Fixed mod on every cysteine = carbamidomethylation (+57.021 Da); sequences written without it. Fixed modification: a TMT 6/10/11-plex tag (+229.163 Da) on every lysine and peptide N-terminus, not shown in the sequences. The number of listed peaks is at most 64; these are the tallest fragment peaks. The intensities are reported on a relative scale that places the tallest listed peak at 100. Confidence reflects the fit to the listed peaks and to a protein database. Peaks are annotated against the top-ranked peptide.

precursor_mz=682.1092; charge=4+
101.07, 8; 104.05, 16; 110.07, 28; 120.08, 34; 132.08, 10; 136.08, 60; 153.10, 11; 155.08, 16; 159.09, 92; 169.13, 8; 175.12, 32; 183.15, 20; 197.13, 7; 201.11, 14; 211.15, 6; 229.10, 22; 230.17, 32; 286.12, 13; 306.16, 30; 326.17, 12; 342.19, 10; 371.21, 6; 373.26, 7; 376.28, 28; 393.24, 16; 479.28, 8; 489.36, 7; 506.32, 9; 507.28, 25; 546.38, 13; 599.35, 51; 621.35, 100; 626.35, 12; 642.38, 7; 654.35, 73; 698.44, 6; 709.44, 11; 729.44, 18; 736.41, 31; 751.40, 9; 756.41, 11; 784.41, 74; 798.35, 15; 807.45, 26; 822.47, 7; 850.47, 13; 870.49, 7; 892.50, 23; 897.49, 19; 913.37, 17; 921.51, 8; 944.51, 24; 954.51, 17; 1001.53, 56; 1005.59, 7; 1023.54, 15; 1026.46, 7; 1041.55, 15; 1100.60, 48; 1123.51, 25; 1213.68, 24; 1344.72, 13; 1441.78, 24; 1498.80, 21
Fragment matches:
175.12	y1
373.26	y3
599.35	y5
736.41	y6
807.45	y7
944.51	y8
1001.53	y9
1100.60	y10
1213.68	y11
1344.72	y12
1441.78	y13
1498.80	y14
393.24	b1
506.32	b2
621.35	b3
784.41	b4
897.49	b5
954.51	b6
1041.55	b7
1023.54	b7-H2O
756.41	a4
155.08	internal GP
201.11	internal PM-CO
229.10	internal PM
286.12	internal GPM
326.17	internal PEV
342.19	internal PMI
104.05	immonium M
110.07	immonium H
136.08	immonium Y
159.09	immonium W
230.17	intact tag
Likeliest peptide: YIDYIGSWGPMIVGHAHPEVVR
Confidence in the match: 0.99
Elemental formula: C124[13C]4H190N31[15N]O32S; Calculated monoisotopic mass: 2724.4049 Da; Explained intensity: 66%; Backbone bonds with an ion: 19 of 21; Species: Cupriavidus necator; Observed mass: 2724.408 Da; Order taken from the database: P18-E19

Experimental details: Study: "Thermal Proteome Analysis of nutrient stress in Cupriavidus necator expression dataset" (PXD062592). Sampled organism(s): Cupriavidus necator H16. Protein digestion was performed with trypsin. Acquisition instrument: Q Exactive. Fragment m/z values are singly charged equivalents where a charge could be assigned, and as recorded otherwise.